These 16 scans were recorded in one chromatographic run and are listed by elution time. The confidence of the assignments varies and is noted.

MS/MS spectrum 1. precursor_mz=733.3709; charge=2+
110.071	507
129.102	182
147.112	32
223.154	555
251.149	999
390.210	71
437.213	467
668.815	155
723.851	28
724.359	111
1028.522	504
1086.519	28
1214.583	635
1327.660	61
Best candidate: HLGEPAGGRAEGWK with an M+1 precursor
How sure: 0.90
Assignments: 110.071 imm(H); 129.102 y1-18; 147.112 y1; 223.154 a2; 251.149 b2; 390.210 y3; 437.213 b4; 723.851 prec-18^2; 724.359 prec-17^2; 1028.522 y10; 1214.583 y12; 1327.660 y13

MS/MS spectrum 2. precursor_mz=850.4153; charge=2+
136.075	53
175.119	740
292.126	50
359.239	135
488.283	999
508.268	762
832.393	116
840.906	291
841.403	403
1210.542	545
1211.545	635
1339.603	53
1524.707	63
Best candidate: YAGYIDRQQDEIAR with an M+2 precursor
How sure: 0.90
Assignments: 136.075 imm(Y); 175.119 y1; 292.126 b3; 359.239 y3; 488.283 y4; 508.268 y8^2; 840.906 prec-17^2; 841.403 y7-18; 1210.542 b10; 1211.545 b10 isotope; 1339.603 b11

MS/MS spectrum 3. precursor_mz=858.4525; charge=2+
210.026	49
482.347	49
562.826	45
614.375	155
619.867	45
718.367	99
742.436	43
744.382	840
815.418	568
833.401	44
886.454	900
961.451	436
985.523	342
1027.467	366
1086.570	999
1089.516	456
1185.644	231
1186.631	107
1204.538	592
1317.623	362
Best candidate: LGETEVTVAAPVGQGMR with an M+1 precursor
How sure: 0.90
Assignments: 744.382 y7; 815.418 y8; 886.454 y9; 985.523 y10; 1086.570 y11; 1185.644 y12

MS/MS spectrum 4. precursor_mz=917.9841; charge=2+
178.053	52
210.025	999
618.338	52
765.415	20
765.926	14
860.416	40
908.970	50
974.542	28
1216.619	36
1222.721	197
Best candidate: RGTYAPVDKLDLIC[+57.0215]GR with an M+1 precursor
How sure: 0.60
Assignments: 618.338 y5; 860.416 b8; 908.970 prec-17^2; 974.542 y8; 1216.619 b11

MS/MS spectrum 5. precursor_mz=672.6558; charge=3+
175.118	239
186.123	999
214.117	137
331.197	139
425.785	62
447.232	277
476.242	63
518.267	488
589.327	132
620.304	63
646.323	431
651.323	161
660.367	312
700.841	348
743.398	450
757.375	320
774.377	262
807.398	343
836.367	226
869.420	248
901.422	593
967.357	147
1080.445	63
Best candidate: NVDGHDAEEIKM[+15.9949]AIETAR with an M+1 precursor
How sure: 0.90
Assignments: 175.118 y1; 186.123 a2; 214.117 b2; 476.242 y4; 589.327 y5; 660.367 y6; 743.398 y7-64; 807.398 y7; 869.420 y16-64^2; 901.422 y16^2; 967.357 b9; 1080.445 b10

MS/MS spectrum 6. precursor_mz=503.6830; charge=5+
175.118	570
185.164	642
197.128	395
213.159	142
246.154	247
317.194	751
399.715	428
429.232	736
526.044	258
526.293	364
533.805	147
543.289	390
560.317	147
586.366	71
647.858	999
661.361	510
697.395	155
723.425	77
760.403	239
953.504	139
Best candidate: ELGLPVKLHAEQLSSLHGSSLAAR with an M+1 precursor
How sure: 0.90
Assignments: 175.118 y1; 246.154 y2; 317.194 y3; 399.715 y8^2; 543.289 y11^2; 661.361 y7

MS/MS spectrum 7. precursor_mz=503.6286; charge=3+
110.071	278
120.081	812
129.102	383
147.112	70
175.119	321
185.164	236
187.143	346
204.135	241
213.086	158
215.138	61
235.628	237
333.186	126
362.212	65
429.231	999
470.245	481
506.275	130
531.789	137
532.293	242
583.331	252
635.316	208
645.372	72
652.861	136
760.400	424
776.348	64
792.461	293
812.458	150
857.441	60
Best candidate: RQELITALLHASR with an M+1 precursor
How sure: 0.90
Assignments: 110.071 imm(H); 175.119 y1; 235.628 y4^2; 333.186 y3; 362.212 b6-18^2; 470.245 y4; 583.331 y5; 812.458 b7

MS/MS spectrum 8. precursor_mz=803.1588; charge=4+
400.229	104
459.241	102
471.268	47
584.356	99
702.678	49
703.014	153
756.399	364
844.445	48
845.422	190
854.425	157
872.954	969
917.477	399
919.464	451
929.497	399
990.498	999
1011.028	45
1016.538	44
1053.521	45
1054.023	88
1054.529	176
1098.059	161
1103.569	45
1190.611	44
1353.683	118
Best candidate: HVSQVTQHVTLFNDTVANNIAYGDLAGAPR with an M+1 precursor
How sure: 0.90
Assignments: 400.229 y4; 471.268 y5; 584.356 y6; 702.678 b19^3; 703.014 b19^3 isotope; 756.399 y8; 845.422 b15-18^2; 854.425 b15^2; 919.464 y9; 990.498 y10; 1016.538 b9; 1053.521 b19^2; 1054.023 b19^2 isotope; 1054.529 b19^2 2nd isotope; 1103.569 y11

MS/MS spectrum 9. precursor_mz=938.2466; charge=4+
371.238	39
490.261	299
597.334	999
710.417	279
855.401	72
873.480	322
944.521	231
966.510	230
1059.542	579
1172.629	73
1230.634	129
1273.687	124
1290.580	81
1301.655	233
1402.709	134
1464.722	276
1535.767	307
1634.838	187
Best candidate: GLRLVALDLAGHGYSEHRPLGAGYALADYAHDVLR with an M+3 precursor
How sure: 0.20
Lower-ranked matches: GLRIVALDLAGHGYSEHRPLGAGYALADYAHDVLR with an M+3 precursor (0.20)
Assignments under the best match: 1059.542 y9; 1172.629 y10; 1230.634 y34^3; 1634.838 b16-18

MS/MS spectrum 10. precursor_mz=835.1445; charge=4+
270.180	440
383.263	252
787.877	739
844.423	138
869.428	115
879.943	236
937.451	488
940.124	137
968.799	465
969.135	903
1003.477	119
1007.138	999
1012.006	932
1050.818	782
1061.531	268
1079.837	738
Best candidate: VSMDSSAIRADQAMDALSQEVMARPEADSVR with an M+1 precursor
How sure: 0.85
Assignments: 787.877 y14^2; 844.423 y15^2; 879.943 y16^2; 937.451 y17^2; 968.799 y27^3; 969.135 y27^3 isotope; 1007.138 y28^3; 1050.818 y29^3; 1079.837 y30^3

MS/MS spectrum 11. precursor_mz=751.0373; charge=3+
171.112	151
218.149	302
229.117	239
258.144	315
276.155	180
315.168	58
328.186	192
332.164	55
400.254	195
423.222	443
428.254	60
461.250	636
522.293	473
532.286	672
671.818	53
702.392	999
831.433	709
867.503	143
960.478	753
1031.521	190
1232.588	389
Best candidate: GLSGLM[+15.9949]ESVQGGSAEEGLAGWAK with an M+1 precursor
How sure: 0.90
Assignments: 171.112 b2; 218.149 y2; 258.144 b3; 315.168 b4; 400.254 a5; 428.254 b5; 461.250 y4; 532.286 y5; 671.818 y14-18^2; 702.392 y7; 831.433 y8; 960.478 y9; 1031.521 y10; 1232.588 y13

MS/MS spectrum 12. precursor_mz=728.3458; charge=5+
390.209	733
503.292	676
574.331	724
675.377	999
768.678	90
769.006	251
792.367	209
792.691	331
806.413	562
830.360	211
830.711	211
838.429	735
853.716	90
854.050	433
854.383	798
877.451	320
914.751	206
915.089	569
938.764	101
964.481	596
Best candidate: NAADASQHASGASEQAHGGREVVEEAISAMTALSQR with an M+1 precursor
How sure: 0.75
Lower-ranked matches: N[+0.9840]AADASQHASGASEQAHGGREVVEEAISAMTALSQR (0.10)
Assignments under the best match: 390.209 y3; 503.292 y4; 574.331 y5; 675.377 y6; 806.413 y7; 830.360 b25^3; 854.050 b26^3; 854.383 b26^3 isotope; 877.451 y8; 964.481 y9

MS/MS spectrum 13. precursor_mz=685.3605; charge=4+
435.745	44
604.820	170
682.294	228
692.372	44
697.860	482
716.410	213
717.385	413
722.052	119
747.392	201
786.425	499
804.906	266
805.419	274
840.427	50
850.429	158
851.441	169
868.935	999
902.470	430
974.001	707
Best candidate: ILREEFNVGADVWSVTSFNELRR with an M+1 precursor
How sure: 0.45
Lower-ranked matches: ILREQFN[+0.9840]VGADVWSVTSFNELRR with an M+1 precursor (0.25); ILREQFNVGADVWSVTSFNELRR with an M+2 precursor (0.15)
Assignments under the best match: 604.820 y10^2; 697.860 y11^2; 747.392 y12^2; 804.906 y13^2; 840.427 y14^2; 868.935 y15^2; 902.470 b7

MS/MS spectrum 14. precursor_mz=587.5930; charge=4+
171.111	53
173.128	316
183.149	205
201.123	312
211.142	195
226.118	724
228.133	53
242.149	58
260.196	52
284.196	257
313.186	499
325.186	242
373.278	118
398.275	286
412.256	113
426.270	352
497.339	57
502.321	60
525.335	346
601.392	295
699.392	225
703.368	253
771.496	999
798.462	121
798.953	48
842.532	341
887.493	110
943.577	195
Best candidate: AALGIVPQPLNAEQTAGLVELLK with an M+2 precursor
How sure: 0.98
Assignments: 171.111 internal LG; 183.149 internal PL-28; 211.142 internal PL; 226.118 internal PQ; 228.133 internal LN; 242.149 internal ALG; 260.196 y2; 284.196 internal LGI; 313.186 b4; 325.186 internal VPQ; 373.278 y3; 398.275 a5; 426.270 b5; 497.339 a6; 502.321 y4; 525.335 b6; 601.392 y5; 771.496 y7; 842.532 y8; 943.577 y9

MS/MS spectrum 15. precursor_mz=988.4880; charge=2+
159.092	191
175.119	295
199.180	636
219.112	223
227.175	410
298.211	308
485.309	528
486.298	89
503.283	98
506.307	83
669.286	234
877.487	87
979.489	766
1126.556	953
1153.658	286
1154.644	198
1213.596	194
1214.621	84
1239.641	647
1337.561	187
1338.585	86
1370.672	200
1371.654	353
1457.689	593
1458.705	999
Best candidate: FAAN[+0.9840]LSMLFTEQDFLAR with an M+1 precursor
How sure: 0.75
Lower-ranked matches: FAANLSMLFTEQDFLAR with an M+2 precursor (0.15)
Assignments under the best match: 175.119 y1; 219.112 b2; 506.307 y4; 979.489 y8; 1126.556 y9; 1239.641 y10; 1370.672 y11; 1457.689 y12

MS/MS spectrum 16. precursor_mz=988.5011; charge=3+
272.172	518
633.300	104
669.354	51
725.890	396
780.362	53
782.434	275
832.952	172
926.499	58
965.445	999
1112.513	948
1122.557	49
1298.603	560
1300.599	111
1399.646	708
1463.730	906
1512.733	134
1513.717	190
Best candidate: ALLDKHMGDKDLLLTWFGQFMTEPR with an M+1 precursor
How sure: 0.90
Assignments: 272.172 y2; 633.300 y5; 669.354 b12^2; 725.890 b13^2; 780.362 y6; 782.434 b14^2; 832.952 b15^2; 965.445 y8; 1112.513 y9; 1298.603 y10; 1399.646 y11; 1512.733 y12

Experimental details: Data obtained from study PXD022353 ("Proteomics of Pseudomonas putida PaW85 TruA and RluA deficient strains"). The sample was prepared from Pseudomonas putida KT2440. Protease used: trypsin. For these measurements the instrument was LTQ Orbitrap XL.